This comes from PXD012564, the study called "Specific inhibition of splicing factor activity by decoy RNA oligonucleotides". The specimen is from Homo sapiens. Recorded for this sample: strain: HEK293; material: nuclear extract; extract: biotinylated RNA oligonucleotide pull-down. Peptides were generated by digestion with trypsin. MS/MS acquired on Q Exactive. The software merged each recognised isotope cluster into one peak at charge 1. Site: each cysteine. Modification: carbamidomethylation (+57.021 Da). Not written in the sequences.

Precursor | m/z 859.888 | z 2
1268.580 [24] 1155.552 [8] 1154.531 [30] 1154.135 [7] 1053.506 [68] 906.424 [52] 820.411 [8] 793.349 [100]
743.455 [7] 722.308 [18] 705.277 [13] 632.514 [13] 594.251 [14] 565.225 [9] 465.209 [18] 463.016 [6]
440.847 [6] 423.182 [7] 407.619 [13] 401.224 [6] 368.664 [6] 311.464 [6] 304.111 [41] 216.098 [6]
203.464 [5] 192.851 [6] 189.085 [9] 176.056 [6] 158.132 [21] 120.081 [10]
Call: TSDFNTFLAQEGCTK
P(correct): 99%
Chemical formula: C73H111N19O27S
Calculated monoisotopic mass: 1717.7618 Da
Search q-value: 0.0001
Measured neutral mass: 1717.761 Da
Order not fixed by the main ion series: T1-S2, G12-K15
Explained peaks:
120.081 → imm(F)
189.085 → b2
304.111 → b3
465.209 → y4
565.225 → b5
594.251 → y5
705.277 → y6-NH3
722.308 → y6
793.349 → y7
906.424 → y8
1053.506 → y9
1154.531 → y10
1268.580 → y11